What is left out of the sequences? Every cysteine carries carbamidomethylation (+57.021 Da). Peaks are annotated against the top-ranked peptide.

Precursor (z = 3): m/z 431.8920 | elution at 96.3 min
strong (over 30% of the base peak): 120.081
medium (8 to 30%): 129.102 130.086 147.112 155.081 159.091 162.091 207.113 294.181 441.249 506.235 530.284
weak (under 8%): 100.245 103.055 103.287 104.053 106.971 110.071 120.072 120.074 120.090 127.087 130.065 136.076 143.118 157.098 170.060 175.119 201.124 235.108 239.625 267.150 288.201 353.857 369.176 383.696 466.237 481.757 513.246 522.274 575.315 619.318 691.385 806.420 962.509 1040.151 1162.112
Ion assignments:
147.112  y1
294.181  y2
441.249  y3
691.385  y5
806.420  y6
962.509  y8
481.757  y8++
530.284  y9++
353.857  y9+++
235.108  b2
129.102  y1-H2O
130.086  y1-NH3
207.113  a2
127.087  internal-PG-CO
155.081  internal-PG
157.098  internal-GV
369.176  internal-PGVD
506.235  internal-PGVDH
513.246  internal-DHIF
619.318  internal-PGVDHI
110.071  immonium H
120.081  immonium F
Suggested sequence: FSPGVDHIFFK
Confidence: 99%
Modifications: none; Elemental formula: C64H88N14O15; Precursor mass error: -0.9 ppm; Matched intensity: 79%; Bond coverage: 7 of 10; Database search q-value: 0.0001; Protein match: Extracellular matrix organizing protein FRAS1 (FRAS1, Q86XX4); Protein's organism: Homo sapiens

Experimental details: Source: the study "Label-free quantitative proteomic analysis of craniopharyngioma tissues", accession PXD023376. Organism(s): Homo sapiens. Proteins were digested with trypsin. Acquisition details: instrument Q Exactive Plus, fragmentation HCD.